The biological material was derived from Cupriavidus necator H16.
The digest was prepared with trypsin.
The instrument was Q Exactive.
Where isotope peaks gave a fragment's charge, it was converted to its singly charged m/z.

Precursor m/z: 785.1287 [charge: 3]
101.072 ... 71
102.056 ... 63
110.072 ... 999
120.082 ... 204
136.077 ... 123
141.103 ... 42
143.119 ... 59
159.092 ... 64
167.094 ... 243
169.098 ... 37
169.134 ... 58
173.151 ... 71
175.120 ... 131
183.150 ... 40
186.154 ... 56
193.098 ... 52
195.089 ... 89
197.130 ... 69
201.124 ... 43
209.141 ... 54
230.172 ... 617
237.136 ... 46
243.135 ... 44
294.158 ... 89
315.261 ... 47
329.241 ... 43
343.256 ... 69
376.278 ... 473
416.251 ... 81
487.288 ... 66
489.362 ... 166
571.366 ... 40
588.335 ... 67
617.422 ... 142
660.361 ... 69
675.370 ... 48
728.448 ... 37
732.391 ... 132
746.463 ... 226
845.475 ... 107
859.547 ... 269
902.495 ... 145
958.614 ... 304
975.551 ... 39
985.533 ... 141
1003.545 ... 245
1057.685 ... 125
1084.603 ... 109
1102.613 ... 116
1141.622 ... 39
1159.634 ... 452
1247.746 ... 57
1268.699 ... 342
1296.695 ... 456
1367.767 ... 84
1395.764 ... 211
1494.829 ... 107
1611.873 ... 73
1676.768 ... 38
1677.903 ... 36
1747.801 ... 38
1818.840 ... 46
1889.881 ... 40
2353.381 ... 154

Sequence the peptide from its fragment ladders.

Precursor m/z = 785.1287, charge = 3+, neutral mass = 2352.364 Da.

Start at 19.018 (water plus a proton) and follow the y series from the C-terminus:
y1 376.278: +357.260 = K(+229.16)
y2 489.362: +113.084 = L/I
y3 617.422: +128.060 = Q
y4 746.463: +129.041 = E
y5 859.547: +113.084 = L/I
y6 958.614: +99.067 = V
y7 1057.685: +99.071 = V
Between the last y ion and the whole peptide (MH+): 1295.69 = an open gap

Take a proton (1.007) as the start and read the b series from the N-terminus:
b1 416.251: +415.244 = W with the terminal +229.16
b2 487.288: +71.037 = A
b3 588.335: +101.047 = T
b4 675.370: +87.035 = S
b5 732.391: +57.021 = G
b6 845.475: +113.084 = L/I
b7 902.495: +57.020 = G
b8 1003.545: +101.050 = T
b9 1102.613: +99.068 = V
b10 1159.634: +57.021 = G
b11 1296.695: +137.061 = H
b12 1395.764: +99.069 = V
b13 1494.829: +99.065 = V

The peptide matched here is (+229.16)-WATSGLGTVGHVVLEQIK(+229.16); its mass is calculated as 2352.357 Da. The masses do not tell L from I, so that choice is not read from the ladders.

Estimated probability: 99%
Fragment ions: 110.072 is immonium H, 230.172 is intact tag, 376.278 is y1+, 1296.695 is b11+, 1159.634 is b10+, 1268.699 is a11+, 958.614 is y6+, 859.547 is y5+, 1003.545 is b8+, 167.094 is internal-GH-CO, 746.463 is y4+, 1395.764 is b12+, 489.362 is y2+, 2353.381 is prec+, 902.495 is b7+, 617.422 is y3+, 985.533 is b8-H2O+, 732.391 is b5+, 1057.685 is y7+, 1102.613 is b9+, 1084.603 is b9-H2O+, 1494.829 is b13+, 845.475 is b6+, 195.089 is internal-GH, 294.158 is internal-VGH, 1367.767 is a12+, 416.251 is b1+, 101.072 is immonium Q, 588.335 is b3+, 487.288 is b2+, 159.092 is immonium W, 102.056 is immonium E, 209.141 is internal-HV-CO, 675.370 is b4+, 237.136 is internal-HV, 243.135 is internal-LE, 201.124 is internal-TV, 1141.622 is b10-H2O+, 975.551 is a8+, 728.448 is y4-H2O+